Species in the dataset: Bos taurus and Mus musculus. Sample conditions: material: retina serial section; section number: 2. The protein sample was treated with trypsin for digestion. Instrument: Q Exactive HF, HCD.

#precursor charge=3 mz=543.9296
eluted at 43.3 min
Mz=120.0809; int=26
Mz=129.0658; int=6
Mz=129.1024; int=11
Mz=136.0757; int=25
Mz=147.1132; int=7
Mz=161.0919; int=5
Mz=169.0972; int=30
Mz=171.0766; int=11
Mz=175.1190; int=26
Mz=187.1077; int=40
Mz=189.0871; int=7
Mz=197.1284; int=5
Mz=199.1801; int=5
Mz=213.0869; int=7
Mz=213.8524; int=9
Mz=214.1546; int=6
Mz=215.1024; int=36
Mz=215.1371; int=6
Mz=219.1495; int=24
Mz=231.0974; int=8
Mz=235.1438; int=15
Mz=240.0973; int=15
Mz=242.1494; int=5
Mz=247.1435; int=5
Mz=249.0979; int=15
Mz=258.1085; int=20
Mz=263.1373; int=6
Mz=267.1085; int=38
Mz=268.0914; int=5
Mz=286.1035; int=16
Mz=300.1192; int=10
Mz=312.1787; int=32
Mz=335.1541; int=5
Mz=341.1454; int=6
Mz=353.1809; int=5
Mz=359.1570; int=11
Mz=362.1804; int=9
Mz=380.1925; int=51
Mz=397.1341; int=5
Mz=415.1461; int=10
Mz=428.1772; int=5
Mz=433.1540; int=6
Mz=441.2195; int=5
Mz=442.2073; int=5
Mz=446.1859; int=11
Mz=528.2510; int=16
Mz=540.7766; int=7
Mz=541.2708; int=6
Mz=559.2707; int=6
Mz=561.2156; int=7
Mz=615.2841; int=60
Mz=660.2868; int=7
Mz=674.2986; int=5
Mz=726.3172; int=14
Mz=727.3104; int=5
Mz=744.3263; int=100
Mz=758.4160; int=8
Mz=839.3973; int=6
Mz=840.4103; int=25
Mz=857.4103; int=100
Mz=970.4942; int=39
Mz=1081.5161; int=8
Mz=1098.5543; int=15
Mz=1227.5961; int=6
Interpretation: VDSTEQIIESSEHR (99%)
Modifications: none
Monoisotopic mass: 1628.7642 Da
Precursor error: +1.7 ppm
Intensity explained: 65%
Species: Mus musculus
Residues whose order the peaks leave open: V1-D2, S3-T4
Ions assigned: 857.4103 (y7), 744.3263 (y6), 615.2841 (y5), 187.1077 (a2), 970.4942 (y8), 267.1085 (EH internal), 215.1024 (b2), 312.1787 (y2), 175.1190 (y1), 258.1085 (EQ internal), 528.2510 (y4), 249.0979 (EH-18 internal), 1098.5543 (y9), 240.0973 (EQ-18 internal), 726.3172 (y6-18), 359.1570 (TEQ internal), 171.0766 (ST-18 internal), 446.1859 (STEQ internal), 231.0974 (TE internal), 189.0871 (ST internal), 540.7766 (y9-18^2+), 213.0869 (TE-18 internal), 660.2868 (b6), 433.1540 (DSTE internal), 541.2708 (y9-17^2+), 1227.5961 (y10), 214.1546 (QI-28 internal), 341.1454 (TEQ-18 internal), 839.3973 (y7-18), 161.0919 (ST-28 internal), 441.2195 (y3), 242.1494 (QI internal)